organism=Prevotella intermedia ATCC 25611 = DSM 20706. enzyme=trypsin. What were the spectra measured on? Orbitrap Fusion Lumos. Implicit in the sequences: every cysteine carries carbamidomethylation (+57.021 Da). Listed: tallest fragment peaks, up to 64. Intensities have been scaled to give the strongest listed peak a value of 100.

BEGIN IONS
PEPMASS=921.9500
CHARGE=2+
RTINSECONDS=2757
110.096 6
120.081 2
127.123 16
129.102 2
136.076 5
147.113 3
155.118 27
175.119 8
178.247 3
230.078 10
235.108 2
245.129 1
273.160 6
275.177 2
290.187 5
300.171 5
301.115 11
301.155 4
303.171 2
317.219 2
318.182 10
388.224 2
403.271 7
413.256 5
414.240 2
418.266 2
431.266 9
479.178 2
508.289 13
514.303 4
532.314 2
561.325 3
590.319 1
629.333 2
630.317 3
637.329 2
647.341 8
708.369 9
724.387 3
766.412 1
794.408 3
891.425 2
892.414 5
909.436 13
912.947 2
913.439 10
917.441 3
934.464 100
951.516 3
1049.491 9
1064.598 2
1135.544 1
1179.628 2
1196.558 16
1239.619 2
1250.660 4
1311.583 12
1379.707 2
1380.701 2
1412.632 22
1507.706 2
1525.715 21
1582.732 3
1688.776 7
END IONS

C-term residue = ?
That is arginine (R).

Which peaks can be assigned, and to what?
175.119: y1 +R | 508.289: y4 +GYL | 637.329: y5 +E | 708.369: y6 +A | 934.464: y8 +PE | 1049.491: y9 +D | 1196.558: y10 +F | 1311.583: y11 +D | 1412.632: y12 +T | 1525.715: y13 +L | 1688.776: y14 +Y | 155.118: b1 +[+26.0157]-K | 318.182: b2 +Y | 431.266: b3 +L | 532.314: b4 +T | 647.341: b5 +D | 794.408: b6 +F | 909.436: b7 +D | 917.441: y8-NH3 | 1507.706: y13-H2O | 300.171: b2-H2O | 301.155: b2-NH3 | 413.256: b3-H2O | 414.240: b3-NH3 | 514.303: b4-H2O | 629.333: b5-H2O | 630.317: b5-NH3 | 891.425: b7-H2O | 892.414: b7-NH3 | 127.123: a1 | 290.187: a2 | 403.271: a3 | 766.412: a6 | 912.947: parent-H2O++ | 913.439: parent-NH3++ | 479.178: TDFD internal | 120.081: immonium F | 136.076: immonium Y

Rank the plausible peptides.
[+26.0157]-KYLTDFDPEAEGYLR
Chance of being right: 0.90

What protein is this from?
DUF4270 domain-containing protein (CTM59_10005, A0A2M8TKG4), residues 147 to 161; it is shared, with other genes numbering 12.

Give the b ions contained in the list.
b1, b2, b3, b4, b5, b6 and b7.